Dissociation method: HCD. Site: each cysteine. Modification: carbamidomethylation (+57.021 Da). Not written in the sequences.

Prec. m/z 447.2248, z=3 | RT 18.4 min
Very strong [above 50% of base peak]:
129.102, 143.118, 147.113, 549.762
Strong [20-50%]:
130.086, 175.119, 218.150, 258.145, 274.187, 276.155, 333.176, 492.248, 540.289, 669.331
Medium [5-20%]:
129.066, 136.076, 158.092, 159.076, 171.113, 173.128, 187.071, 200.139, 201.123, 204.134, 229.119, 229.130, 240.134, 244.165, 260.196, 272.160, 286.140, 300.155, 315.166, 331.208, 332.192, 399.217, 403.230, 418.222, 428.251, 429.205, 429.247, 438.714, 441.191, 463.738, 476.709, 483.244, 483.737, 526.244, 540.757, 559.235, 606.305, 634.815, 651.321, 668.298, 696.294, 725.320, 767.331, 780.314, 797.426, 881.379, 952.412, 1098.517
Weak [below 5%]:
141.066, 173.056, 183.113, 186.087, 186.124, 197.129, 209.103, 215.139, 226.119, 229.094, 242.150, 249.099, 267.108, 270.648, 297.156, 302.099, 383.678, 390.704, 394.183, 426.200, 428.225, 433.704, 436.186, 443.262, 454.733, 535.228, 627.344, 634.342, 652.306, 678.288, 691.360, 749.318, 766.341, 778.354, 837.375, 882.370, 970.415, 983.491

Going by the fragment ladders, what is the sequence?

The neutral mass calculated from the precursor m/z 447.2248 and charge 3+ is 1338.653 Da.

With water plus a proton (19.018) as the starting point, the y ladder from the C-terminus reads:
y1 147.113: +128.095 = K
y2 218.150: +71.037 = A
y3 332.192: +114.042 = N
y4 403.230: +71.038 = A
y5 540.289: +137.059 = H
y6 669.331: +129.042 = E
y7 797.426: +128.095 = K
y? 983.491: +186.065 = perhaps W, or A + D, or E + G (order unknown)
y? 1098.517: +115.026 = D
Last y ion to MH+: 241.14 = perhaps L/I + Q (order unknown)

b fragments, read from the N-terminus, starting with one proton (1.007):
b? 129.066: +128.059 = perhaps Q, or A + G (order unknown)
b? 242.150: +113.084 = L/I

That gives [128.059 Da]LD[186.065 Da]KEHANAK; these steps do not settle the rest. L is written for L/I.

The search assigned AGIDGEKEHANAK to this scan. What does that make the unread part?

AG weighs 128.059, for the gap of 128.059.
GE weighs 186.064, for the gap of 186.065.
The whole peptide comes to 1338.653 Da, against 1338.653 measured.

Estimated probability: 99%
Ions assigned:
m/z 129.10: y1-H2O
m/z 549.76: y10++
m/z 147.11: y1
m/z 143.12: int. GI-CO
m/z 492.25: y9++
m/z 258.15: int. EK
m/z 218.15: y2
m/z 130.09: y1-NH3
m/z 669.33: y6
m/z 540.29: y5
m/z 634.82: y12++
m/z 403.23: y4
m/z 171.11: int. GI
m/z 797.43: y7
m/z 240.13: int. EK-H2O
m/z 332.19: y3
m/z 399.22: y7++
m/z 315.17: y3-NH3
m/z 540.76: y10-H2O++
m/z 129.07: b2
m/z 201.12: y2-NH3
m/z 1098.52: y10
m/z 229.12: int. ID
m/z 606.31: y11++
m/z 483.74: y9-NH3++
m/z 158.09: int. AN-CO
m/z 286.14: int. GID
m/z 187.07: int. GE
m/z 200.14: y2-H2O
m/z 463.74: y8++
m/z 159.08: int. GE-CO
m/z 483.24: y9-H2O++
m/z 651.32: y6-H2O
m/z 983.49: y9
m/z 186.09: int. AN
m/z 173.06: int. DG
m/z 267.11: int. EH
m/z 454.73: y8-H2O++
m/z 652.31: y6-NH3
m/z 209.10: int. HA
m/z 270.65: y5++
m/z 249.10: int. EH-H2O
m/z 390.70: y7-NH3++
m/z 242.15: b3
m/z 394.18: int. HANA
m/z 302.10: int. DGE